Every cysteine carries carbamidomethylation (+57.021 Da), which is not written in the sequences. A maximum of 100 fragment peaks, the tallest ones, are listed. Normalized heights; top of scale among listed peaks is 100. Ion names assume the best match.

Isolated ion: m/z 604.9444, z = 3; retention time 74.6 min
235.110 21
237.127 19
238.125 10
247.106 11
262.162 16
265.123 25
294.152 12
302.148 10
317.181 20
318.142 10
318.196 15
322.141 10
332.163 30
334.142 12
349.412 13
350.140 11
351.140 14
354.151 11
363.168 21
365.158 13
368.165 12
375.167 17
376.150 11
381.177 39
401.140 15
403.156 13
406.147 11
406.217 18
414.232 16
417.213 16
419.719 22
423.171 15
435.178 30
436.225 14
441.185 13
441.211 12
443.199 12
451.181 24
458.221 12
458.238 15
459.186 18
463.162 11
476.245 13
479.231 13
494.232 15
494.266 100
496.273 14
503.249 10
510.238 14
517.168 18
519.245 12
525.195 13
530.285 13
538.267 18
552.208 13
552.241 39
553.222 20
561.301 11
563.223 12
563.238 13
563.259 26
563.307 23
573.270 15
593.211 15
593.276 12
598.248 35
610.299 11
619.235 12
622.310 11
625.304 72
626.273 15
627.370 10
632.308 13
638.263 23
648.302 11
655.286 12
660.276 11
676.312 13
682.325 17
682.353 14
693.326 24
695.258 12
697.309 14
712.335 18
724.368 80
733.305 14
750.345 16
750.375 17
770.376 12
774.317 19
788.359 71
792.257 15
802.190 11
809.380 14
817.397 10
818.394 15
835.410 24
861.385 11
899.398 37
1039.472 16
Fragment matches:
294.152,y2
381.177,y3
494.266,y4
625.304,y5
788.359,y6
265.123,b2
451.181,b4
598.248,b5
317.181,y3-64
363.168,y3-18
476.245,y4-18
561.301,y5-64
724.368,y6-64
899.398,y7-17
247.106,b2-18
318.142,b3-18
693.326,b6-18
750.345,b7-18
237.127,a2
332.163,internal-MIS
334.142,internal-ADF
423.171,internal-QYM
552.208,internal-EQYM
Ranking:
1) TYADFLGEQYMISM[Oxidation]K	very strong
Modifications: oxidation on M14
Bond coverage: 8 of 14
From protein: Serotransferrin (tfa, A0A8D0AFZ3)
Location: 657-671
Precursor neutral mass: 1811.811 Da
Residues whose order the peaks leave open: T1-Y2, A3-D4, L6-Q9, M14-K15

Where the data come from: Protease: trypsin. The mass spectrometer was timsTOF Pro.